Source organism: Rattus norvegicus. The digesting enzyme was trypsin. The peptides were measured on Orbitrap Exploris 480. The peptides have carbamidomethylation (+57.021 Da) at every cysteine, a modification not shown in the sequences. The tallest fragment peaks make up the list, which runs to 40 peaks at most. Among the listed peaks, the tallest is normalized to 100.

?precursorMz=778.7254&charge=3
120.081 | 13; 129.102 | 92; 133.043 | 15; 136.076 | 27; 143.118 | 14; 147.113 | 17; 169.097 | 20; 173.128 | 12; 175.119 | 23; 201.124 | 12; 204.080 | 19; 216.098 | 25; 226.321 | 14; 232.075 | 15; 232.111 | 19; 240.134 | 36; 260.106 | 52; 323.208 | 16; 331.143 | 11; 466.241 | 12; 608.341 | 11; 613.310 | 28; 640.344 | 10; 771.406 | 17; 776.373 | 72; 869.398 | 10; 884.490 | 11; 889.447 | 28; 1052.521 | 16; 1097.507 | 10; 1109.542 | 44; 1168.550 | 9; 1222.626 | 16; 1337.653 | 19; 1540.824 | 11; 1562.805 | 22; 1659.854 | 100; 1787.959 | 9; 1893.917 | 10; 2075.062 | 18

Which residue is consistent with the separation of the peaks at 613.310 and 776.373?
The residue matching the gap of 163.063 is tyrosine (Y), residue mass 163.063.

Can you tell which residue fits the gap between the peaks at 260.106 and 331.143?
The spacing comes out at 71.037. That corresponds to alanine (A), residue mass 71.037.

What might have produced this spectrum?
VCASEKPPKDLGYIYFYQR (almost certain)

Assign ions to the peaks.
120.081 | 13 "imm F"; 129.102 | 92 "?"; 133.043 | 15 "imm C(cam)"; 136.076 | 27 "imm Y"; 143.118 | 14 "?"; 147.113 | 17 "?"; 169.097 | 20 "?"; 173.128 | 12 "?"; 175.119 | 23 "y1"; 201.124 | 12 "?"; 204.080 | 19 "internal CA-CO"; 216.098 | 25 "?"; 226.321 | 14 "?"; 232.075 | 15 "internal CA"; 232.111 | 19 "a2"; 240.134 | 36 "?"; 260.106 | 52 "b2"; 323.208 | 16 "internal KPP"; 331.143 | 11 "b3"; 466.241 | 12 "y3"; 608.341 | 11 "internal PPKDLG"; 613.310 | 28 "y4"; 640.344 | 10 "?"; 771.406 | 17 "?"; 776.373 | 72 "y5"; 869.398 | 10 "?"; 884.490 | 11 "?"; 889.447 | 28 "?"; 1052.521 | 16 "y7"; 1097.507 | 10 "?"; 1109.542 | 44 "y8"; 1168.550 | 9 "?"; 1222.626 | 16 "y9"; 1337.653 | 19 "y10"; 1540.824 | 11 "?"; 1562.805 | 22 "y12"; 1659.854 | 100 "y13"; 1787.959 | 9 "y14"; 1893.917 | 10 "?"; 2075.062 | 18 "y17"

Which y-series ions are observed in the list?
y1, y3, y4, y5, y7, y8, y9, y10, y12, y13, y14 and y17.

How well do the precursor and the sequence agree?
Expected m/z 778.7244; deviation +1.3 ppm.

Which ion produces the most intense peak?
The peak at m/z 1659.854 is assigned to y13, which represents the last 13 residues (PPKDLGYIYFYQR), charge 1+.

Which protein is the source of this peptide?
Ubiquitin carboxyl-terminal hydrolase (Usp5, A6ILL7), residues 837 to 855.